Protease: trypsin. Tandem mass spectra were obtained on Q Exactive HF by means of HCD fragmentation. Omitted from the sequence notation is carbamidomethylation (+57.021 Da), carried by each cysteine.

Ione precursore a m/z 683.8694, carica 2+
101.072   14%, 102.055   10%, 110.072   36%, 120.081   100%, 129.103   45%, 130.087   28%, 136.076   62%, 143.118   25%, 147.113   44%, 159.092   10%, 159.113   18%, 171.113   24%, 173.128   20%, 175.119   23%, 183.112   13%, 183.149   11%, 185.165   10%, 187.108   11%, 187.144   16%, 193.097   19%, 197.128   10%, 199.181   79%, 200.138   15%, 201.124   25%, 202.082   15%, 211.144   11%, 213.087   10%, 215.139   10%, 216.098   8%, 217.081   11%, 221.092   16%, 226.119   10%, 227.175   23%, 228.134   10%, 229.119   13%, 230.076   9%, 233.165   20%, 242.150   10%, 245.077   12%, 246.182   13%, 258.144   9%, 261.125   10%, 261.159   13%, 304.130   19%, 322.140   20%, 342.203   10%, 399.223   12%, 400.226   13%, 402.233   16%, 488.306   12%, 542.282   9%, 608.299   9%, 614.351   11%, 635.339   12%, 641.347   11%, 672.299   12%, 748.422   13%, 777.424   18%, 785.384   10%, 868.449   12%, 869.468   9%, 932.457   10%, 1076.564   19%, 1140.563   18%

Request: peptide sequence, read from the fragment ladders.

At charge 2+, a precursor m/z of 683.8694 gives a neutral mass of 1365.724 Da.

Starting from water plus a proton (19.018), the y series reads from the C-terminus:
y1 147.113: +128.095 = K
y2 246.182: +99.069 = V
y4 488.306: +242.124 = a gap that fits E + L/I, or K + N (order open)
y5 635.339: +147.033 = M(+15.99)
y6 748.422: +113.083 = L/I
y? 1140.563: +392.141 = unidentified residues
Between the last y ion and the whole peptide (MH+): 226.17 = possibly L/I + L/I

Series: b; read from: N-terminus; start: a proton (1.007):
b2 227.175: +226.168 = possibly L/I + L/I
b3 342.203: +115.028 = D

From b 342.203, y 748.422 and the neutral mass: 277.11 = a gap that fits N + Y (order open)

Reading, N- to C-terminus: <gap 226.168>D<gap 277.11>LM(+15.99)<gap 242.124>VK (unresolved stretches are given as masses). Mass does not tell L from I, so L stands for either.

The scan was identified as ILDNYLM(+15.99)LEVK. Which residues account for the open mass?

226.168: IL, 226.168 by calculation
277.11: NY, 277.106 by calculation
242.124: LE, 242.127 by calculation
Whole peptide: calculated 1365.721 Da, measured 1365.724.

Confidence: 0.99
Explained peaks: 102.06: imm(E), 129.10: y1-18, 130.09: y1-17, 136.08: imm(Y), 147.11: y1, 199.18: a2, 227.18: b2, 246.18: y2, 342.20: b3, 488.31: y4, 635.34: y5, 748.42: y6, 1076.56: y9-64, 1140.56: y9